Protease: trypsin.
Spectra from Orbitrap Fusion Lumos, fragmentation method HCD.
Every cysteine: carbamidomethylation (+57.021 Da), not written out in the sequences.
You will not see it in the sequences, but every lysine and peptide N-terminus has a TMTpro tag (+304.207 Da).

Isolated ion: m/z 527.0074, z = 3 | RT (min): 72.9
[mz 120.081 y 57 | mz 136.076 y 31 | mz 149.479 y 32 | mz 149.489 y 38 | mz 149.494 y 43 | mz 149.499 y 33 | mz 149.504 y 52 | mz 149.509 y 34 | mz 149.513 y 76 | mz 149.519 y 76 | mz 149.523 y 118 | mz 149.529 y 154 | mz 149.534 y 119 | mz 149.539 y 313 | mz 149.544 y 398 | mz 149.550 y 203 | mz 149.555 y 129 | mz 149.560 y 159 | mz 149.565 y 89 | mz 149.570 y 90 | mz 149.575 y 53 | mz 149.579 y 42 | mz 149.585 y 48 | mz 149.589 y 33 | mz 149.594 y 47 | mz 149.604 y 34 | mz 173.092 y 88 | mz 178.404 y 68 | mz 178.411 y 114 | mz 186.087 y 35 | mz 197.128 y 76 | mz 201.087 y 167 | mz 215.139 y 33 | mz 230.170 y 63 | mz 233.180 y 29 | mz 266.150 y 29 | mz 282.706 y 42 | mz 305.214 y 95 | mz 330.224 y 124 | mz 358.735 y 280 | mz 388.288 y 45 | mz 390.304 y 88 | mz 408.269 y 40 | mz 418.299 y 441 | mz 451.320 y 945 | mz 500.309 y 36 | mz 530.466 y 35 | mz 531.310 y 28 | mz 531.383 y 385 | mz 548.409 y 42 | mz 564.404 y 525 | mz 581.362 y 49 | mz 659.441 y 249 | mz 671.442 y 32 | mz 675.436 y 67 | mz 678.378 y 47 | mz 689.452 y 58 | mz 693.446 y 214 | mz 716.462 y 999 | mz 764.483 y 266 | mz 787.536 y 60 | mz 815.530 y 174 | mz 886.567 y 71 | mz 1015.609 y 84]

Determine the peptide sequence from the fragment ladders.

The precursor ion (m/z 527.0074, charge 3+) has a neutral mass of 1578.000 Da.

y ions in order from the C-terminus, measured from water plus a proton (19.018):
y1 451.320: +432.302 = K(+304.21)
y2 564.404: +113.084 = L/I
y3 693.446: +129.042 = E
y4 764.483: +71.037 = A
Last y ion to whole peptide (MH+): 814.52 = unidentified residues

For the b series, read from the N-terminus and start from a proton (1.007):
b1 418.299: +417.292 = L/I with the terminal +304.21
b2 531.383: +113.084 = L/I
b3 659.441: +128.058 = Q
b4 716.462: +57.021 = G
b5 815.530: +99.068 = V
b6 886.567: +71.037 = A
b7 1015.609: +129.042 = E
Subtracting water and the last b ion from MH+: 545.39 = perhaps K(+304.21) + L/I (order unknown)

This spectrum was matched to LLQGVAELK, which has a computed mass of 1578.000 Da. Telling L from I takes more than these masses.

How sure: 0.99
Peak assignments:
| m/z | ion |
|---|---|
| 173.092 | internal AE-CO |
| 186.087 | internal QG |
| 201.087 | internal AE |
| 282.706 | y2++ |
| 305.214 | intact tag |
| 390.304 | a1 |
| 418.299 | b1 |
| 451.320 | y1 |
| 531.383 | b2 |
| 564.404 | y2 |
| 581.362 | y8++ |
| 659.441 | b3 |
| 675.436 | y3-H2O |
| 693.446 | y3 |
| 716.462 | b4 |
| 764.483 | y4 |
| 787.536 | a5 |
| 815.530 | b5 |
| 886.567 | b6 |
| 1015.609 | b7 |